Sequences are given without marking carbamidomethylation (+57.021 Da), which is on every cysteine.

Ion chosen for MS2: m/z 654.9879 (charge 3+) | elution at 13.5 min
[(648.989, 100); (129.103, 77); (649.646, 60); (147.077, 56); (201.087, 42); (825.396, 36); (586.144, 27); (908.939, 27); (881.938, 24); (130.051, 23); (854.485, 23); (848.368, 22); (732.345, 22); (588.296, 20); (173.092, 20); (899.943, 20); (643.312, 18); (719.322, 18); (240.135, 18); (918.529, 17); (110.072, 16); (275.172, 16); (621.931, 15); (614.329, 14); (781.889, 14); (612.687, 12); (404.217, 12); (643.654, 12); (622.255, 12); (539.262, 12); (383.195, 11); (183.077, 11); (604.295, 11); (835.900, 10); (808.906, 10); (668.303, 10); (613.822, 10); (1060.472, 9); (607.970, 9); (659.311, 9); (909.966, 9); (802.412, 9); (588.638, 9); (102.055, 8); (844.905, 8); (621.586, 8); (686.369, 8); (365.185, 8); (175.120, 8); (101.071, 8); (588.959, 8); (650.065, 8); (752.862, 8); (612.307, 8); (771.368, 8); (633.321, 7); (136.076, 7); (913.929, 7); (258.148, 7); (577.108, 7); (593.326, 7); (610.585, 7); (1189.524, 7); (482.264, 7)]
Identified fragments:
- immonium Q, 101.071
- a1, 102.055
- y1-NH3, 130.051
- y1, 147.077
- a2, 173.092
- b2-H2O, 183.077
- b2, 201.087
- y2-NH3, 258.148
- y2, 275.172
- b4-H2O, 383.195
- y3, 404.217
- b5-H2O, 482.264
- y9^2+, 539.262
- y15^3+, 588.296
- y5, 604.295
- b11-H2O^2+, 613.822
- b11-H2O^2+ isotope, 614.329
- p-H2O^3+, 648.989
- y11^2+, 668.303
- y6, 719.322
- y12^2+, 732.345
- b14-H2O^2+, 771.368
- y13^2+, 781.889
- y14^2+, 825.396
- b15-H2O^2+, 835.900
- b15^2+, 844.905
- y7, 848.368
- y15^2+, 881.938
- b16-H2O^2+, 899.943
- b16^2+, 908.939
- y9-NH3, 1060.472
- y10-NH3, 1189.524
Candidate: EALSVKEETKEDAEEKQ
Probability: 99%
Elemental formula: C81H135N21O35; Mass error: -0.5 ppm; Backbone bonds with an ion: 12 of 16; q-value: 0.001; Taxon: Homo sapiens; Precursor neutral mass: 1961.942 Da; Order taken from the database: E1-A2, T9-K10, A13-E14

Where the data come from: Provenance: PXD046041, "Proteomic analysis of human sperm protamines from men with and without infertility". Species sampled: Homo sapiens. Recorded for this sample: material: sperm; extract: acid-extracted protamines, gel bands of protamine 1 and 2. Digestion: chymotrypsin. Spectrometer: Orbitrap Fusion Lumos.